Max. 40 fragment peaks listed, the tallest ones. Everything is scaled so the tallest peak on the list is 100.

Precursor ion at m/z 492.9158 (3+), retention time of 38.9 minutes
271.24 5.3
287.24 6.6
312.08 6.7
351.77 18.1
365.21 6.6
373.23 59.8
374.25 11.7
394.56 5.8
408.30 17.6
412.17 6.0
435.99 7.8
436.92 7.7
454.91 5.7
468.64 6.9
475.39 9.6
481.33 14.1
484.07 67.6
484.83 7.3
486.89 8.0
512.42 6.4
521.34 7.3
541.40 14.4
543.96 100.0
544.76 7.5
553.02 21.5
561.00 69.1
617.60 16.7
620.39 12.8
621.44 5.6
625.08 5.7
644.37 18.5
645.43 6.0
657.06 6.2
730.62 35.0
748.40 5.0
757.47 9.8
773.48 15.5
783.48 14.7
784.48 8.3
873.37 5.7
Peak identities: y3+ +PEK at 373.23 | y6+ +GVD at 644.37 | y7+ +L at 757.47 | y9++ +HE at 512.42 | y10++ +P at 561.00 | y11++ +I at 617.60 | b10++ at 553.02 | b6-H2O++ at 351.77 | b7-H2O++ at 408.30 | b10-H2O++ at 543.96 | y3+ isotope at 374.25 | y6+ isotope at 645.43
Candidate: QDIPHELGVDPEK, probability 0.99
Formula: C64H101N17O23 | Mass error: -0.0 ppm | Backbone bonds with an ion: 6 of 12 | Order not shown by the fragments: Q1-D2, H5-E6, G8-D10, P11-K13

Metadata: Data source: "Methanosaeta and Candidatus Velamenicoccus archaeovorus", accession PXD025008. Sample details: run type: fraction series; organism: Methanosaeta and Candidatus Velamenicoccus archaeovorus (enrichment culture); material: cells; medium: methanogenic medium with limonene as carbon source; fraction: gel slice 10. Digested with trypsin. Tandem mass spectra were obtained on LTQ Orbitrap Velos by means of CID fragmentation. Fragment m/z values are accurate only to about 0.5.